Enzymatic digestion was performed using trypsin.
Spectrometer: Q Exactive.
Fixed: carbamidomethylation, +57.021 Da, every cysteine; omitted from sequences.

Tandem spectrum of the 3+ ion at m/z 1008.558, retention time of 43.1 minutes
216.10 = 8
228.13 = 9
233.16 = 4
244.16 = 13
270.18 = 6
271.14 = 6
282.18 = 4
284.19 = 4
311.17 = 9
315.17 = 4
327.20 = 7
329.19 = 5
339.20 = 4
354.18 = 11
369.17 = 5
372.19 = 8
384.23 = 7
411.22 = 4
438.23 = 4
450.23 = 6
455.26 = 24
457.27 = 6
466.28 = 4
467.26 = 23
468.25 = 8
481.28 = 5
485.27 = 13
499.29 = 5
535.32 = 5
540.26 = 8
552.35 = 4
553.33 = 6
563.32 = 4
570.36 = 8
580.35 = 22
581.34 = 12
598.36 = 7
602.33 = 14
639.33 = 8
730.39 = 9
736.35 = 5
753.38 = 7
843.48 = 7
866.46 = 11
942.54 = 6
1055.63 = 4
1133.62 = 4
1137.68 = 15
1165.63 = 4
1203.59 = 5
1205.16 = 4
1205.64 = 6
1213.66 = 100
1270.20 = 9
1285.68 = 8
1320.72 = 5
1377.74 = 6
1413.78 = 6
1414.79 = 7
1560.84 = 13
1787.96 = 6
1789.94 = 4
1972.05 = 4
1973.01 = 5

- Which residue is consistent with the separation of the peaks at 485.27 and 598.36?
  The gap amounts to 113.09; the matching residue is leucine or isoleucine (L/I) at residue mass 113.08.

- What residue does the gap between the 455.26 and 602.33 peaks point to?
  A residue mass of 147.07, that of phenylalanine (F), matches the observed gap of 147.07.

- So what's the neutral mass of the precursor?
  In daltons, 3022.652, from (m/z − 1.00728) × 3.

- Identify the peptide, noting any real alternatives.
  IGVNTIPAIEEVNIFKDDIVIQFPNPK
Posterior probability: 0.99

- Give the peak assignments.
  1213.66 = y21++ | 455.26 = y4 | 467.26 = b5-H2O | 580.35 = b6-H2O | 602.33 = y5 | 485.27 = b5 | 1560.84 = y13 | 581.34 = b6-NH3 | 730.39 = y6 | 1270.20 = y22++ | 228.13 = y4++ | 1285.68 = y11 | 639.33 = internal PAIEEV | 570.36 = a6 | 216.10 = internal NT | 540.26 = internal PAIEE | 372.19 = internal GVNT | 384.23 = b4 | 843.48 = y7 | 598.36 = b6 | 1414.79 = y12 isotope | 1413.78 = y12 | 1787.96 = y15 | 1377.74 = y24++ | 942.54 = y8 | 271.14 = internal GVN | 270.18 = b3 | 457.27 = a5 | 1320.72 = y23++ | 1205.16 = y21-NH3++ | 411.22 = internal PAIE | 282.18 = internal IPA | 1055.63 = y9 | 438.23 = y4-NH3 | 315.17 = internal VNT

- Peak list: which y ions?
  y4, y5, y6, y7, y8, y9, y11, y12, y13, y15, y21, y22, y23 and y24.